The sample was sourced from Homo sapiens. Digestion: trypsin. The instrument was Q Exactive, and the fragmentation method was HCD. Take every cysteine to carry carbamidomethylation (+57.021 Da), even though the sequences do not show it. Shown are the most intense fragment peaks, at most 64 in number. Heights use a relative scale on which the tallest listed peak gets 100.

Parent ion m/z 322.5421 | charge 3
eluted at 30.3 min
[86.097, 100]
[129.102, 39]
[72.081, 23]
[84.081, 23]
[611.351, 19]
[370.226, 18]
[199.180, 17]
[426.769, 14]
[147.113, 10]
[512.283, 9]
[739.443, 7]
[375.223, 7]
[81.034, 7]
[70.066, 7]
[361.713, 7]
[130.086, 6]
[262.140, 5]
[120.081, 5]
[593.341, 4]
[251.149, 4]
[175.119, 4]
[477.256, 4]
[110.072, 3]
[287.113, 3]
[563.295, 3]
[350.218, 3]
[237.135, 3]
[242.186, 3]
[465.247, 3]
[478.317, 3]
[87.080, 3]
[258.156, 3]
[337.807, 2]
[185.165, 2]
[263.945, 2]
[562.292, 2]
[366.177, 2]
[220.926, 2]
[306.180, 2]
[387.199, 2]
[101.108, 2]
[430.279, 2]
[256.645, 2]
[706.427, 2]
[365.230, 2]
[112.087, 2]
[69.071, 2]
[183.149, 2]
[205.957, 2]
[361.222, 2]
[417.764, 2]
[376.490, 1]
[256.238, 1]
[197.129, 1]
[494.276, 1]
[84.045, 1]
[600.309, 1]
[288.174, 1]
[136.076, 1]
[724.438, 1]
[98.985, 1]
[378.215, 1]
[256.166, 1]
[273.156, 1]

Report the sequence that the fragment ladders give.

From precursor m/z 322.5421 and charge 3+, the neutral mass comes to 964.604 Da.

Reading from the C-terminal end, the y series starts at water plus a proton (19.018):
y1 147.113: +128.095 = K
y2 262.140: +115.027 = D
y3 375.223: +113.083 = L/I
y4 512.283: +137.060 = H
y5 611.351: +99.068 = V
y6 739.443: +128.092 = K
From: last y ion; to: whole peptide (MH+); difference: 226.17 = a gap consistent with L/I + L/I

What the steps support is [226.17]KVHLDK; they leave the rest open. Read L as L or I.

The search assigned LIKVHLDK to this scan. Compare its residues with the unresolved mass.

226.17 Da is LI, whose residues add up to 226.168.
Peptide mass: 964.607 Da (calculated).

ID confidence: 0.99
Peaks accounted for: 147.113 [y1], 262.140 [y2], 375.223 [y3], 512.283 [y4], 256.645 [y4²⁺], 611.351 [y5], 306.180 [y5²⁺], 739.443 [y6], 370.226 [y6²⁺], 426.769 [y7²⁺], 129.102 [y1-H2O], 130.086 [y1-NH3], 494.276 [y4-H2O], 593.341 [y5-H2O], 361.222 [y6-H2O²⁺], 361.713 [y6-NH3²⁺], 417.764 [y7-H2O²⁺], 199.180 [a2], 237.135 [internal VH], 242.186 [internal IK], 251.149 [internal HL], 350.218 [internal VHL], 365.230 [internal KVH], 366.177 [internal HLD], 465.247 [internal VHLD], 478.317 [internal IKVH], 72.081 [V immonium], 84.081 [K-NH3 immonium], 86.097 [L/I immonium], 101.108 [K immonium], 110.072 [H immonium]